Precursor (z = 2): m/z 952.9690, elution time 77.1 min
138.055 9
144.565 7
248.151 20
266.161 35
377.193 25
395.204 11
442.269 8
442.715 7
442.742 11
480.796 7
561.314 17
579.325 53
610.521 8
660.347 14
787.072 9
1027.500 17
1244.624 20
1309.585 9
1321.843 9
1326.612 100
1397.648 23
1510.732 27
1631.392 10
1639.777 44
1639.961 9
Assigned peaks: 1027.50 = y7; 1326.61 = y10 +PSD; 1397.65 = y11 +A; 1510.73 = y12 +L; 1639.78 = y13 +E; 266.16 = b2 +HK; 395.20 = b3 +E; 579.33 = b5 +LA; 1309.59 = y10-NH3; 248.15 = b2-H2O; 377.19 = b3-H2O; 561.31 = b5-H2O; 442.27 = internal-KELA
Top hit: HKELAPSDENWFYIR
ID confidence: 0.90
Molecular formula: C88H125N23O25
Matched intensity: 77%
Bond coverage: 5 of 14
Residues the ladder does not order: H1-K2, P6-D8, E9-R15

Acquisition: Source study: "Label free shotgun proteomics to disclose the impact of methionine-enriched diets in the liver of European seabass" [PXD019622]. Sample source (organism): Dicentrarchus labrax. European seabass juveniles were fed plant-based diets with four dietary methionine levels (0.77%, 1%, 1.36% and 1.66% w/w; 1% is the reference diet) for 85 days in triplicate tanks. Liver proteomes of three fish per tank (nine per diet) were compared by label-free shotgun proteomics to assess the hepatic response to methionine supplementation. Conditions of this sample: material: liver; time: 85 days of feeding. Digestion of the proteins employed trypsin. The mass spectrometer used for acquisition was Q Exactive.